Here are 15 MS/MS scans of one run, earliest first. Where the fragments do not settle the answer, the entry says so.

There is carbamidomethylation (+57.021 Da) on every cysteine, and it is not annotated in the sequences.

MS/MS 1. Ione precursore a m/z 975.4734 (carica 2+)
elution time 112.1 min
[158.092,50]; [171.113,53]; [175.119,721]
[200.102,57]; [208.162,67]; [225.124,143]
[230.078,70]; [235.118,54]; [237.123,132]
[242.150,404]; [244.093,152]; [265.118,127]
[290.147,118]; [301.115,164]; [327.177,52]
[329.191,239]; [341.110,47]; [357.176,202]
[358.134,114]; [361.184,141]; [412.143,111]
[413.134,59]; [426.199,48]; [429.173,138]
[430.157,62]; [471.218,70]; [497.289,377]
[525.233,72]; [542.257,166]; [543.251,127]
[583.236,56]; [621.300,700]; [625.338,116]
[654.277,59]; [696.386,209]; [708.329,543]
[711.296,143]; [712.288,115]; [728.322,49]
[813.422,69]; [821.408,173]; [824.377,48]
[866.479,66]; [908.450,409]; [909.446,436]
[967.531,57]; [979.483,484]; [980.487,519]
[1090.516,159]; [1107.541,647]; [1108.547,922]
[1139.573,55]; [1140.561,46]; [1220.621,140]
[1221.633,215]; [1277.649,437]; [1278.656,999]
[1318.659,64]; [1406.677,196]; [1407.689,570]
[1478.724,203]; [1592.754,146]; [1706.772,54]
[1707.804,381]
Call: LQDNAEGIQASLSPYADR with an M+2 precursor
Probability: 0.75
Lower-ranked matches: LQDN[+0.9840]AEGIQASLSPYADR with an M+1 precursor 0.20
The extra dalton could be deamidation or an isotope peak.
Measured neutral mass: 1948.932 Da (M+2 peak)
Labelled peaks (top candidate):
158.09	y1-NH3
171.11	GI internal
175.12	y1
200.10	QA internal
225.12	b2-NH3
230.08	DN internal
242.15	b2
244.09	QD internal
290.15	y2
301.12	DNA internal
357.18	b3
358.13	QDN internal
361.18	y3
429.17	QDNA internal
430.16	DNAE internal
471.22	b4
525.23	b5-NH3
542.26	b5
621.30	y5
654.28	b6-NH3
708.33	y6
711.30	b7-NH3
728.32	b7
821.41	y7
824.38	b8-NH3
908.45	y8
909.45	y8 M+1
979.48	y9
980.49	y9 M+1
1090.52	y10-NH3
1107.54	y10
1108.55	y10 M+1
1220.62	y11
1221.63	y11 M+1
1277.65	y12
1278.66	y12 M+1
1406.68	y13
1407.69	b14-NH3
1706.77	y16

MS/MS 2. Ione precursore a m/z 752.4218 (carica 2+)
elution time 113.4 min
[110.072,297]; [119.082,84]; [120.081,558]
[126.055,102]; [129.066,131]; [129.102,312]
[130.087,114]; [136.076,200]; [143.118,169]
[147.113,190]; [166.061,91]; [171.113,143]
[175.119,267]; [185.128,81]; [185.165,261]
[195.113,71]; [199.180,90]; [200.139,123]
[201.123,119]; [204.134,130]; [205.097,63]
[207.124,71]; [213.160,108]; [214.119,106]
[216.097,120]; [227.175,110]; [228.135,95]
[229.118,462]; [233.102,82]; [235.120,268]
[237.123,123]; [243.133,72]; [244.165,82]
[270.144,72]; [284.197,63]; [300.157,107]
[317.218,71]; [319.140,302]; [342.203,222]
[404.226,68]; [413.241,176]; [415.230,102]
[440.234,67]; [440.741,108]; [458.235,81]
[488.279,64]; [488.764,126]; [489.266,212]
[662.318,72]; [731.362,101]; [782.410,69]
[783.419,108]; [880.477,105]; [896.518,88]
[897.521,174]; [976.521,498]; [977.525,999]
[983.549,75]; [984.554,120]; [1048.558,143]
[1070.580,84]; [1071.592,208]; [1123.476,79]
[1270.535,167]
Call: VEILAPPPGAVPGER with an M+2 precursor
Probability: 0.98
Lower-ranked matches: -
Measured neutral mass: 1502.829 Da (M+2 peak)
Labelled peaks:
175.12	y1
201.12	a2
229.12	b2
342.20	b3
440.23	y9++
458.24	y4
488.76	y10++
489.27	y10++ M+1
782.41	y8
783.42	y8 M+1
976.52	y10
977.53	y10 M+1

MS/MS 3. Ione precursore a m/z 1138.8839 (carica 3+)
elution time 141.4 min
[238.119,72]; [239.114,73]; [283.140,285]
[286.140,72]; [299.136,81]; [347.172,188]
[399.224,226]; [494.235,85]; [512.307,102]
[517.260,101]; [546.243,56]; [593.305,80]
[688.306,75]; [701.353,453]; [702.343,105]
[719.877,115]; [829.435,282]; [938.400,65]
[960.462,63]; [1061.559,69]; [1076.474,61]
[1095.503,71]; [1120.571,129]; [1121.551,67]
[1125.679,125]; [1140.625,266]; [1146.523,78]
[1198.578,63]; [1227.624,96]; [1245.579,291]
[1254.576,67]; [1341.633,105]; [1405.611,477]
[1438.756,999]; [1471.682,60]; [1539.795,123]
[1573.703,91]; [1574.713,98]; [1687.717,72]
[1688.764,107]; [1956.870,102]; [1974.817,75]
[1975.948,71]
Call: AFQFVETHGEVCPANWTPNSPTIKPSPEGSK with an M+2 precursor
Probability: 0.98
Lower-ranked matches: -
Measured neutral mass: 3413.630 Da (M+2 peak)
Labelled peaks:
239.11	TH internal
283.14	PAN internal
286.14	GEV internal
299.14	PNS internal
347.17	b3
399.22	SPTI internal
494.24	b4
517.26	y5
593.31	b5
701.35	y7
719.88	y14++
829.44	y8
960.46	b8
1140.63	y11
1146.52	b10
1198.58	y22++
1245.58	b11
1405.61	b12
1438.76	y14
1539.80	y15
1573.70	b14
1574.71	b14 M+1
1956.87	b17-H2O

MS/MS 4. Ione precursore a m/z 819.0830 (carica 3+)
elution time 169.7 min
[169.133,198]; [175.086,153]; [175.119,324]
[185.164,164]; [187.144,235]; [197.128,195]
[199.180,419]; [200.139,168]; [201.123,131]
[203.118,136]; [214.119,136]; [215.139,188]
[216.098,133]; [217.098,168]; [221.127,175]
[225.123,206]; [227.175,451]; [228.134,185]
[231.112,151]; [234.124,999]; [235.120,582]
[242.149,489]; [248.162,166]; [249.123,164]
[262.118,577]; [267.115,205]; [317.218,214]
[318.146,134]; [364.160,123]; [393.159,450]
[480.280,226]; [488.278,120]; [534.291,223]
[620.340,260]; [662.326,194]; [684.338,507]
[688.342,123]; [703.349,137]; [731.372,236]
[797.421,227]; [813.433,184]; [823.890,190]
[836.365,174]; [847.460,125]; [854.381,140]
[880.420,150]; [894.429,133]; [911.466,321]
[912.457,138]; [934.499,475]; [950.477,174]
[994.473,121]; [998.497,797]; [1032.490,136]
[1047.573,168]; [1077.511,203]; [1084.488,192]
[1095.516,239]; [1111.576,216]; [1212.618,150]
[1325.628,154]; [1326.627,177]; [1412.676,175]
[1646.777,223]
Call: LQPHEFQGGTFTISNLGM[+15.9949]YGIK with an M+1 precursor
Probability: 0.99
Lower-ranked matches: -
Measured neutral mass: 2454.227 Da (M+1 peak)
Labelled peaks:
216.10	GGT internal
225.12	b2-NH3
242.15	b2
317.22	y3
318.15	LGM[+15.9949] internal
364.16	PHE internal
480.28	y4
620.34	y6-CH4SO
684.34	y6
797.42	y7
847.46	y8-CH4SO
880.42	b7
894.43	y8-NH3
911.47	y8
934.50	y9-CH4SO
994.47	b9
998.50	y9
1077.51	b10-H2O
1095.52	b10
1111.58	y10
1212.62	y11
1325.63	b12-H2O
1326.63	b12-H2O M+1

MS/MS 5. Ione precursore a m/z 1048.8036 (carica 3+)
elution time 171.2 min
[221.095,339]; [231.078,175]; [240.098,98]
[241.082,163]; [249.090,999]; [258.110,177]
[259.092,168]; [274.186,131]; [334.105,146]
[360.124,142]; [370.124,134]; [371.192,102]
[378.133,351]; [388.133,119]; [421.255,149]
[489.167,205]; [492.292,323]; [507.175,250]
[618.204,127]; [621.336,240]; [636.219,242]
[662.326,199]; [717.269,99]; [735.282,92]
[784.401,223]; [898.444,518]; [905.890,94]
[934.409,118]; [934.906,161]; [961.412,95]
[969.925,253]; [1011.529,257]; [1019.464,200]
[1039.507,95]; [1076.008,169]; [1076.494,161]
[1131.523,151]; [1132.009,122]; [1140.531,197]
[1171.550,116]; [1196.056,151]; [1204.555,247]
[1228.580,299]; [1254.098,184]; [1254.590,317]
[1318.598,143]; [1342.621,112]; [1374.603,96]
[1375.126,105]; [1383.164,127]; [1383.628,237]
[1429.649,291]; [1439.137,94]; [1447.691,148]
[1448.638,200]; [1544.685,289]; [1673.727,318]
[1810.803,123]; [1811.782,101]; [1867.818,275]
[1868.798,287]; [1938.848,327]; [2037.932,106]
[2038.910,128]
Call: M[+15.9949]TEEEVEQLVAGHEDSNGCINYEAFVR with an M+2 precursor
Probability: 0.95
Lower-ranked matches: -
Measured neutral mass: 3143.389 Da (M+2 peak)
Labelled peaks:
221.10	a2
231.08	b2-H2O
240.10	EQ-H2O internal
241.08	EE-H2O internal
249.09	b2
258.11	EQ internal
259.09	EE internal
274.19	y2
360.12	b3-H2O
370.12	EEE-H2O internal
371.19	EQL internal
378.13	b3
388.13	EEE internal
421.26	y3
489.17	b4-H2O
492.29	y4
507.18	b4
618.20	b5-H2O
621.34	y5
636.22	b5
717.27	b6-H2O
735.28	b6
784.40	y6
898.44	y7
905.89	y15++
934.41	y16++
934.91	y16++ M+1
961.41	y17-NH3++
969.93	y17++
1011.53	y8
1019.46	y18++
1076.01	y19++
1131.52	y20-NH3++
1171.55	y9
1196.06	y21-NH3++
1204.56	b10
1228.58	y10
1254.10	y22++
1254.59	y22++ M+1
1318.60	y23++
1342.62	y11
1374.60	y24-NH3++
1429.65	y12
1439.14	y25-NH3++
1544.69	y13
1673.73	y14
1810.80	y15
1867.82	y16
1938.85	y17
2037.93	y18

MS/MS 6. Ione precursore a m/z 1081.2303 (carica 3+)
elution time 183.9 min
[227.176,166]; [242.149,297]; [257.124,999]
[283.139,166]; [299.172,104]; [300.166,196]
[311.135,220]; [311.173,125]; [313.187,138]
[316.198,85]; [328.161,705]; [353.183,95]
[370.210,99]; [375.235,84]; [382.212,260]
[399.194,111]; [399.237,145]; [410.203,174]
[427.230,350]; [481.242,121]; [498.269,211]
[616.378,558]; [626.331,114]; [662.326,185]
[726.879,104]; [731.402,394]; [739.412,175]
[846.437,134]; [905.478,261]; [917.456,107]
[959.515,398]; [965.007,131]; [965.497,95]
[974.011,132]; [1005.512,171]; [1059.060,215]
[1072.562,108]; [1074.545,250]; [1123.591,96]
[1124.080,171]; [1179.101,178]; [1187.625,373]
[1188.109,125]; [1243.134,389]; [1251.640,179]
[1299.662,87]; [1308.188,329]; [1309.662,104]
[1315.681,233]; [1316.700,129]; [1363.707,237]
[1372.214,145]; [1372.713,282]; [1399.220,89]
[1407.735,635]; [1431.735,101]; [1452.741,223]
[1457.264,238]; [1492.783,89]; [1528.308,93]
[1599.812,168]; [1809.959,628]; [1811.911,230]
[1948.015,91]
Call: GQAAVAQLQQEGLHPLFHQLDIDDLQSIR with an M+1 precursor
Probability: 0.99
Lower-ranked matches: -
Measured neutral mass: 3240.669 Da (M+1 peak)
Labelled peaks:
242.15	QL internal
257.12	b3
299.17	VAQ internal
300.17	a4
311.14	b4-NH3
313.19	AQL internal
328.16	b4
370.21	QLQ internal
375.24	y3
399.24	a5
410.20	b5-NH3
427.23	b5
481.24	b6-NH3
498.27	b6
616.38	y5
626.33	b7
726.88	y12++
731.40	y6
739.41	b8
846.44	y7
905.48	y15++
959.52	y8
965.01	y16-H2O++
965.50	y16-NH3++
974.01	y16++
1059.06	y18++
1074.55	y9
1123.59	y19++
1179.10	y20-NH3++
1187.63	y10
1243.13	y21-NH3++
1251.64	y21++
1299.66	y22-NH3++
1308.19	y22++
1315.68	y11
1363.71	y23-NH3++
1372.21	y23++
1372.71	y23++ M+1
1399.22	y24-NH3++
1407.74	y24++
1431.74	b14
1452.74	y12
1457.26	y25++
1492.78	y26++
1528.31	y27++
1599.81	y13
1809.96	y15

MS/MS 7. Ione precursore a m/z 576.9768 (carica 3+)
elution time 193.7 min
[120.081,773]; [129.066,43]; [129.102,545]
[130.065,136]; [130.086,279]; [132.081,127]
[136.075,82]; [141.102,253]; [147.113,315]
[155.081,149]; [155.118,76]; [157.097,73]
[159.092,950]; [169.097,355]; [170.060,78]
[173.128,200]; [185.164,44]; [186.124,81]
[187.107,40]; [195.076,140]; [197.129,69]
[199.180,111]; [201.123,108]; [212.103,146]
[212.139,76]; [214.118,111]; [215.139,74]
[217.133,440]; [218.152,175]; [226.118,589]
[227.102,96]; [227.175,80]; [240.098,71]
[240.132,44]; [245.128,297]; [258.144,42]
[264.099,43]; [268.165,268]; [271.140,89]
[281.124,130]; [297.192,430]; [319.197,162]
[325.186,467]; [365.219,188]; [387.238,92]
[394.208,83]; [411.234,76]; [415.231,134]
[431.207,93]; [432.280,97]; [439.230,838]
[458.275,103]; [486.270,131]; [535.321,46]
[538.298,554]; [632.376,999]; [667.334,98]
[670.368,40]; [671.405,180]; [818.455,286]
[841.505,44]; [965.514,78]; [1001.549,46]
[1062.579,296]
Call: [+26.0157]-AAGVNVEPFWPGLFAK
Probability: 0.90
Lower-ranked matches: -
Measured neutral mass: 1727.909 Da
Labelled peaks:
120.08	imm(F)
129.07	AG internal
129.10	y1-H2O
130.09	y1-NH3
141.10	a2
147.11	y1
155.08	PG internal
157.10	GV internal
159.09	imm(W)
169.10	b2
186.12	VN-CO internal
201.12	y2-NH3
214.12	VN internal
217.13	PF-CO internal
218.15	y2
226.12	b3
227.10	EP internal
245.13	PF internal
268.17	y5++
271.14	GVN internal
297.19	a4
325.19	b4
365.22	y3
411.23	a5
415.23	PGLF internal
431.21	PFW internal
439.23	b5
486.27	PGLFA internal
535.32	y5
538.30	b6
632.38	y6
667.33	b7
818.46	y7
965.51	y8
1062.58	y9

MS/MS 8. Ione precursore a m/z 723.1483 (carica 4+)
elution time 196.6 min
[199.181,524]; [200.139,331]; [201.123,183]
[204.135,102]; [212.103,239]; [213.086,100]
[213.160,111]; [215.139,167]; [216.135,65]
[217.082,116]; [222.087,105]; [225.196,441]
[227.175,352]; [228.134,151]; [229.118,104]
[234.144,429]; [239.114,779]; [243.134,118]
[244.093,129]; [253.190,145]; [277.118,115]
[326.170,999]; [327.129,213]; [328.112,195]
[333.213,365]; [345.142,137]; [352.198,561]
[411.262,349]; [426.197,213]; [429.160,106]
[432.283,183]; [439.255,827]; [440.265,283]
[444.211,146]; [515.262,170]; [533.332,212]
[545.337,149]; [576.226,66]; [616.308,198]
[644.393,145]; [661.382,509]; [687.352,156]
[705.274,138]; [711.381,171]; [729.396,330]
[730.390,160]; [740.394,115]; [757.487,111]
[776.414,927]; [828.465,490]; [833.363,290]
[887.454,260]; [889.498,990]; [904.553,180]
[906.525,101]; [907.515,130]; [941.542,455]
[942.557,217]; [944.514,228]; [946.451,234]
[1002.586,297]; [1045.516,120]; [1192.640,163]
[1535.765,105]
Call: THLYTLVLKPDDTFEILIDQTVVSK with an M+1 precursor
Probability: 0.99
Lower-ranked matches: -
Measured neutral mass: 2888.564 Da (M+1 peak)
Labelled peaks:
199.18	IL-CO internal
201.12	TV internal
213.09	PD internal
213.16	LV internal
215.14	TL internal
216.14	y2-H2O
217.08	DT internal
227.18	IL internal
229.12	ID internal
234.14	y2
239.11	b2
243.13	EI internal
244.09	DQ internal
277.12	FE internal
327.13	DQT-H2O internal
328.11	PDD internal
333.21	y3
345.14	DQT internal
352.20	b3
429.16	PDDT internal
432.28	y4
444.21	DQTV internal
515.26	b4
533.33	y5
576.23	PDDTF internal
616.31	b5
661.38	y6
705.27	PDDTFE internal
711.38	b6-H2O
729.40	b6
740.39	b13-H2O++
776.41	y7
828.47	b7
887.45	b15++
889.50	y8
941.54	b8
1002.59	y9

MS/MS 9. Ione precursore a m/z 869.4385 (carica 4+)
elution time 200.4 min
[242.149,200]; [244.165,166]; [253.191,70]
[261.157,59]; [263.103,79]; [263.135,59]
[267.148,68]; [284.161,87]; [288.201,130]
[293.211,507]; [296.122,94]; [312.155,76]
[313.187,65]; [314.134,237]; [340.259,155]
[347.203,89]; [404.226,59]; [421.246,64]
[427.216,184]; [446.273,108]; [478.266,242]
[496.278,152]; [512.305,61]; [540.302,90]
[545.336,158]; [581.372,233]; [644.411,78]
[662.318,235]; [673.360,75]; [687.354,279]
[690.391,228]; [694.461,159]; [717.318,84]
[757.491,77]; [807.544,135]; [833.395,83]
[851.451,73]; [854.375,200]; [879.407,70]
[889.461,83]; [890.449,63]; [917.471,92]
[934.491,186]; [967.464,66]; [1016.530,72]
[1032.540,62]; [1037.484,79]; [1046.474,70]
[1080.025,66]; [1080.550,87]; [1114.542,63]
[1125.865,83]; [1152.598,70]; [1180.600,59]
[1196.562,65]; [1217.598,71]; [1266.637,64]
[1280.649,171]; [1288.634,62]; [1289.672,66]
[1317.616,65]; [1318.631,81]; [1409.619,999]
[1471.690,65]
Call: VSPSEIILGWYATGHDITEHSVLIHEYYSR with an M+2 precursor
Probability: 0.90
Lower-ranked matches: -
Measured neutral mass: 3473.725 Da (M+2 peak)
Labelled peaks:
284.16	b3
717.32	y5
854.38	y6
967.46	y7
1080.55	y8
1114.54	y19++
1266.64	y10
1317.62	y22++

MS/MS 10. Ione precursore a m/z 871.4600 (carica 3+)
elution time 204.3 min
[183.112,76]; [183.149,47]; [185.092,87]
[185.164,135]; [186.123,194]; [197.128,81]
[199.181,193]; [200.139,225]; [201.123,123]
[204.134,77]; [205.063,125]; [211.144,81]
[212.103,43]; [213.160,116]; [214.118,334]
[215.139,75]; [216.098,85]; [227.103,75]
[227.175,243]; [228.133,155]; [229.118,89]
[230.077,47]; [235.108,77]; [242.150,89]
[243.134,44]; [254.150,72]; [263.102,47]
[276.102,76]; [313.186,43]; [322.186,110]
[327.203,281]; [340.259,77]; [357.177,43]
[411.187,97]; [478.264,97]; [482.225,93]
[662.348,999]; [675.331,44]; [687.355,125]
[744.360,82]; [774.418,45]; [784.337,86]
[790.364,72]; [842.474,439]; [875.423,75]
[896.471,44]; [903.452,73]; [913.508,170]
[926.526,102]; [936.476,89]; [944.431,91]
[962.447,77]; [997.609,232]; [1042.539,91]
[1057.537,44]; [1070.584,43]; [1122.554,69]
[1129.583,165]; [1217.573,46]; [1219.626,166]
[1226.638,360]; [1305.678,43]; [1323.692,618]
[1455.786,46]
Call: GLEDFLEASIVLPPSEAPSEQLLR with an M+2 precursor
Probability: 0.90
Lower-ranked matches: -
Measured neutral mass: 2611.358 Da (M+2 peak)
Labelled peaks:
411.19	PPSE internal
482.23	PPSEA internal
662.35	y12++
675.33	b6
842.47	y7
913.51	y8
944.43	b9-H2O
962.45	b9
1129.58	y10
1226.64	y11
1305.68	y12-H2O
1323.69	y12

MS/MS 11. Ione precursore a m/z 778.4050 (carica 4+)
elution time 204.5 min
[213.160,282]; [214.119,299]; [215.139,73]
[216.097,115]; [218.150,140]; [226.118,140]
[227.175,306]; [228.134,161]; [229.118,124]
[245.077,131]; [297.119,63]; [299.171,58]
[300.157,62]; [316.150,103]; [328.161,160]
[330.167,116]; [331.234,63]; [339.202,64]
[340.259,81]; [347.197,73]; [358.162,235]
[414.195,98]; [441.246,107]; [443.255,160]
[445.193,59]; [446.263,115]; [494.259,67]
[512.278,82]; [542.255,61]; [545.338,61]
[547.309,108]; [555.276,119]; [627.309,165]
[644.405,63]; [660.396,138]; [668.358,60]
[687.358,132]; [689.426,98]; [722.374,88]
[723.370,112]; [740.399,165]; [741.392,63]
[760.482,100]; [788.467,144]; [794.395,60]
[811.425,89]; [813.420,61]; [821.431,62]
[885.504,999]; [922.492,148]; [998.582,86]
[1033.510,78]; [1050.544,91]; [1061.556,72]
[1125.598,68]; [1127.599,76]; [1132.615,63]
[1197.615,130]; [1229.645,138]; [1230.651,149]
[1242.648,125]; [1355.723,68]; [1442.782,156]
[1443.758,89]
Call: NVNLADIASQVEGQQVSLDELPQLTDIAK with an M+2 precursor
Probability: 0.60
Lower-ranked matches: NVNLADIASQVEGQ[+0.9840]QVSLDELPQLTDIAK with an M+1 precursor 0.20; NVNLADIASQVEGQQ[+0.9840]VSLDELPQLTDIAK with an M+1 precursor 0.15
The extra dalton could be deamidation or an isotope peak.
Measured neutral mass: 3109.591 Da (M+2 peak)
Labelled peaks (top candidate):
214.12	b2
215.14	LT internal
216.10	SQ internal
218.15	y2
226.12	PQ internal
228.13	NL internal
229.12	DI internal
245.08	DE internal
299.17	NLA internal
300.16	LAD internal
316.15	SLD internal
328.16	b3
330.17	LTD internal
331.23	y3
339.20	LPQ internal
358.16	LDE internal
414.20	NLAD internal
441.25	b4
443.26	y8++
445.19	SLDE internal
446.26	y4
512.28	b5
547.31	y5
555.28	PQLTD internal
627.31	b6
660.40	y6
668.36	PQLTDI internal
722.37	b7-H2O
723.37	b7-NH3
740.40	b7
788.47	y7
794.40	b8-NH3
811.43	b8
885.50	y8
998.58	y9
1125.60	b11
1242.65	y11
1355.72	y12
1442.78	y13

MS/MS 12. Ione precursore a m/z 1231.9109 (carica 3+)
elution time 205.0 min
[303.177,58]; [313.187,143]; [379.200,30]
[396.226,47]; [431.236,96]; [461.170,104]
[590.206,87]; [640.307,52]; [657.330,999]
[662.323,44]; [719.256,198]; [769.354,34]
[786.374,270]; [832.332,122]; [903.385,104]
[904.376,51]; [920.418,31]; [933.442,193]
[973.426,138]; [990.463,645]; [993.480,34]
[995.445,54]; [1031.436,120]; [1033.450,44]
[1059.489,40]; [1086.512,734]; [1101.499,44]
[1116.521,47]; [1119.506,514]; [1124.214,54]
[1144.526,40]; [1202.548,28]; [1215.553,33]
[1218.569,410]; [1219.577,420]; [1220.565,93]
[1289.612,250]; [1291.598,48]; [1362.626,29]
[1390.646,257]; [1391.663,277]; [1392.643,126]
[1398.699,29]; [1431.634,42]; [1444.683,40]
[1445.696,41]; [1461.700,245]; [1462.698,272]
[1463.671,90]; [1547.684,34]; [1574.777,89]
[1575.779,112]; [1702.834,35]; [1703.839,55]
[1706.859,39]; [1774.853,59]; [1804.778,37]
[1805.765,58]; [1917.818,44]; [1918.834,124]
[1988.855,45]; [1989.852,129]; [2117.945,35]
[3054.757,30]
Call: SEELVDHYLPM[+15.9949]TDEELAKLATAVEGFEPEQQR with an M+3 precursor
Probability: 0.85
Lower-ranked matches: none of these 0.15
Measured neutral mass: 3692.711 Da (M+3 peak)
Labelled peaks:
303.18	y2
431.24	y3
461.17	PM[+15.9949]TD internal
640.31	y5-NH3
657.33	y5
719.26	PM[+15.9949]TDEE internal
769.35	y6-NH3
786.37	y6
933.44	y7
973.43	b8
990.46	y8
1086.51	b9
1101.50	y9-H2O
1119.51	y9
1218.57	y10
1219.58	y10 M+1
1289.61	y11
1390.65	y12
1431.63	b12
1444.68	y13-NH3
1445.70	y13-NH3 M+1
1461.70	y13
1462.70	y13 M+1
1574.78	y14
1575.78	y14 M+1

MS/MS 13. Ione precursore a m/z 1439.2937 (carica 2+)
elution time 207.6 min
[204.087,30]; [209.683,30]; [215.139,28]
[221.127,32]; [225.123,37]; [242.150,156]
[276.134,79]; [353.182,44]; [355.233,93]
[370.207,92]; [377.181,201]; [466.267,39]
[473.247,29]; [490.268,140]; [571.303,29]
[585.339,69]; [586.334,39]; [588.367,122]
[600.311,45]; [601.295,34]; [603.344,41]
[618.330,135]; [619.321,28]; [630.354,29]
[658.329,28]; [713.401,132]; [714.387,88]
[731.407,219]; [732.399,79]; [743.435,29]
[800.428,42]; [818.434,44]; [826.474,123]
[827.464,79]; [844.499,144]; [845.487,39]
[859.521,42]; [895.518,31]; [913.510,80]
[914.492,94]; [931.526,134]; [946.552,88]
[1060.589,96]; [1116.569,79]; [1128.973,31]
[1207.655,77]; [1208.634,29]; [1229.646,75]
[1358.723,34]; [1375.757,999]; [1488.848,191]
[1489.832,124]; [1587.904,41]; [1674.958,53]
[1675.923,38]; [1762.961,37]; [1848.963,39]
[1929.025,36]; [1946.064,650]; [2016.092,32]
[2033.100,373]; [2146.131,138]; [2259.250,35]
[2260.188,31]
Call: TFQLQLLSPSSSVIPAFNSGTITQVIK with an M+1 precursor
Probability: 0.99
Lower-ranked matches: -
Measured neutral mass: 2876.573 Da (M+1 peak)
Labelled peaks:
215.14	TI internal
221.13	a2
242.15	QL internal
276.13	FQ internal
355.23	LQL internal
370.21	QLQ internal
377.18	b3
473.25	b4-NH3
490.27	b4
588.37	y5
600.31	b5-H2O
601.30	b5-NH3
618.33	b5
713.40	b6-H2O
714.39	b6-NH3
731.41	b6
826.47	b7-H2O
827.46	b7-NH3
844.50	b7
859.52	y8
913.51	b8-H2O
914.49	b8-NH3
931.53	b8
946.55	y9
1060.59	y10
1207.66	y11
1358.72	y13-NH3
1375.76	y13
1488.85	y14
1587.90	y15
1674.96	y16
1929.03	y19-NH3
1946.06	y19
2016.09	y20-NH3
2033.10	y20
2259.25	y22

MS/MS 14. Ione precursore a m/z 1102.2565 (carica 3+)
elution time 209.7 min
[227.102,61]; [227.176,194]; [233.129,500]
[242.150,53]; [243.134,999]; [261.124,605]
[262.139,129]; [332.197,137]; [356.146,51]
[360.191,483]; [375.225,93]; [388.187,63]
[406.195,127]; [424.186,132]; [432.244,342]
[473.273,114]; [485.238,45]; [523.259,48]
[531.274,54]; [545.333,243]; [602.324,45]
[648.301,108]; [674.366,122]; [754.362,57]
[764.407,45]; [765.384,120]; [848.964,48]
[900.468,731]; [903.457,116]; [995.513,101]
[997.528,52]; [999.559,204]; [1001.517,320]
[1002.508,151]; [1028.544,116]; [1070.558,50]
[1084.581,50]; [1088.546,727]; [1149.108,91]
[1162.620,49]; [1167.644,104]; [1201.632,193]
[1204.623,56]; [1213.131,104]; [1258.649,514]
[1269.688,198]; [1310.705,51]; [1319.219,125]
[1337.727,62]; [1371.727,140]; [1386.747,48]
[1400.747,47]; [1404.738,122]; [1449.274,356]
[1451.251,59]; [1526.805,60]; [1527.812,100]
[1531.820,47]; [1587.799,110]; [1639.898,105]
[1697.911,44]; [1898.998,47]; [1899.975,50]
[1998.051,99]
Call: EIYPYVIQELRPTLSELGISTPEELGLDK with an M+2 precursor
Probability: 0.99
Lower-ranked matches: -
Measured neutral mass: 3303.748 Da (M+2 peak)
Labelled peaks:
227.10	PE internal
233.13	YP-CO internal
242.15	IQ internal
243.13	b2
261.12	YP internal
262.14	y2
356.15	PEE internal
360.19	PYV internal
375.23	y3
388.19	b3-H2O
406.20	b3
424.19	YPY internal
432.24	y4
473.27	PYVI internal
485.24	b4-H2O
545.33	y5
648.30	b5-H2O
674.37	y6
765.38	b6
900.47	y8
1001.52	y9
1084.58	y20++
1088.55	y10
1149.11	y21++
1201.63	y11
1204.62	y22-NH3++
1213.13	y22++
1258.65	y12
1269.69	y23++
1310.71	y24-NH3++
1319.22	y24++
1371.73	y13
1386.75	b11-H2O
1400.75	y25++
1404.74	b11
1449.27	y26++
1587.80	y15
1697.91	b14-H2O
1899.00	y18

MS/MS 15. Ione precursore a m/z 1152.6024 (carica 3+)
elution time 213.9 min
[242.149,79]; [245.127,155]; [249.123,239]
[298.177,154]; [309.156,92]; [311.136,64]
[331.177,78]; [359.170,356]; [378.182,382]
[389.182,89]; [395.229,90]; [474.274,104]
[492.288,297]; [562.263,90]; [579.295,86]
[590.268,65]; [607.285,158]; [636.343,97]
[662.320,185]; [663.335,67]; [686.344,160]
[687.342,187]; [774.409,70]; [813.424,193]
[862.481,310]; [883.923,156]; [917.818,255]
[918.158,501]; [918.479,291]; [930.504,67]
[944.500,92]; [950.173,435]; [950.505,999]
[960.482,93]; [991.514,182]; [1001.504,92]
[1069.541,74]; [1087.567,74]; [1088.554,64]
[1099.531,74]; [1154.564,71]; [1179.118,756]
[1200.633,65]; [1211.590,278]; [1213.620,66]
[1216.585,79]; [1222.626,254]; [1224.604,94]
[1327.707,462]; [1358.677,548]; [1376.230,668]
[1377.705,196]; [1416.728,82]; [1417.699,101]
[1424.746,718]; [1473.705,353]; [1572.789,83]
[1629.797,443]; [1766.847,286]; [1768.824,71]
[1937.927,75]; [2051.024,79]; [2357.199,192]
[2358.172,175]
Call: FTFPNPPPLSPPILGLHGVDFGYEGQELLFR with an M+1 precursor
Probability: 0.98
Lower-ranked matches: -
Measured neutral mass: 3454.785 Da (M+1 peak)
Labelled peaks:
245.13	FP internal
249.12	b2
298.18	PLS internal
309.16	PNP internal
359.17	FPN internal
378.18	b3-H2O
395.23	PPLS internal
579.30	a5
590.27	b5-NH3
607.29	b5
862.48	y7
883.92	y15++
960.48	y17-NH3++
991.51	y8
1154.56	y9
1179.12	y21++
1211.59	y10
1213.62	y22-H2O++
1222.63	y22++
1327.71	y24++
1358.68	y11
1376.23	y25++
1424.75	y26++
1473.71	y12
1572.79	y13
1629.80	y14
1766.85	y15
2357.20	y21

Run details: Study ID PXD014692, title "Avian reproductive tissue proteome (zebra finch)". Taxon: Taeniopygia guttata. The study characterises the germline-restricted chromosome (GRC) of the zebra finch and tests whether GRC-linked gene paralogs are translated. Testes from seven males and ovaries from two females were analysed by gel-fractionated shotgun proteomics, searching for peptides specific to GRC-linked versus autosomal paralogs. Gonads dounced in RIPA buffer, 150 µg protein run on NuPAGE gel, 4 molecular-weight fractions per sample, in-gel trypsin digestion, StageTip desalting; EASY-nLC 1200 C18 215-min gradient, Q Exactive HF Top20 DDA, MaxQuant LFQ. Peptides were generated by digestion with trypsin. Precursor fragmentation: HCD.